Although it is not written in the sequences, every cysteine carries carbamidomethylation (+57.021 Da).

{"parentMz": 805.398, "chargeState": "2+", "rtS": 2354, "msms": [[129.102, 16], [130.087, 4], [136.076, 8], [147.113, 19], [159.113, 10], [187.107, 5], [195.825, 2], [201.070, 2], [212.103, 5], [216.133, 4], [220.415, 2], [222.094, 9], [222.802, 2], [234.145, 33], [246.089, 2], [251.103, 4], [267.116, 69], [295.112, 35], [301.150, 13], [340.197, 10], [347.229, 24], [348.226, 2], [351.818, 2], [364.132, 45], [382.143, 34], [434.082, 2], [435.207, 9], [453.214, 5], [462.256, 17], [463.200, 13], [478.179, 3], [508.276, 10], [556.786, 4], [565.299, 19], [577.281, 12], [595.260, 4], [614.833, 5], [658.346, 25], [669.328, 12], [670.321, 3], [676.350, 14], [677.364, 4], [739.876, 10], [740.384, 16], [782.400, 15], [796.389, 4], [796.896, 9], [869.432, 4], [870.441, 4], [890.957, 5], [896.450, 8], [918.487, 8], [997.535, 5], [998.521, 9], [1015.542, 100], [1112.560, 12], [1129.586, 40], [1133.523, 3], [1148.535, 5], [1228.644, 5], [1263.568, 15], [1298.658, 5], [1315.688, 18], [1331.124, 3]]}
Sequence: MYSVNPNKVDDLSK (confidence 99%)
Modifications: none | Protein match: Gastrokine-1 (GKN1, Q9NS71) | Measured neutral mass: 1608.781 Da | Order taken from the database: N7-K8
Identified fragments:
147.113	y1
234.145	y2
347.229	y3
462.256	y4
577.281	y5
676.350	y6
918.487	y8
1015.542	y9
508.276	y9^2
1129.586	y10
565.299	y10^2
1228.644	y11
614.833	y11^2
1315.688	y12
658.346	y12^2
739.876	y13^2
295.112	b2
382.143	b3
595.260	b5
1148.535	b10
1263.568	b11
129.102	y1-18
130.087	y1-17
216.133	y2-18
997.535	y9-18
998.521	y9-17
1112.560	y10-17
556.786	y10-17^2
1298.658	y12-17
364.132	b3-18
463.200	b4-18
267.116	a2
796.389	p-18^2
796.896	p-17^2
159.113	internal-SV-28
187.107	internal-SV
212.103	internal-NP
251.103	internal-YS
301.150	internal-SVN
340.197	internal-PNK
136.076	Imm-Y
740.384	y13^2 isotope

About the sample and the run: Taxonomy: Homo sapiens. Peptide fragmentation: HCD.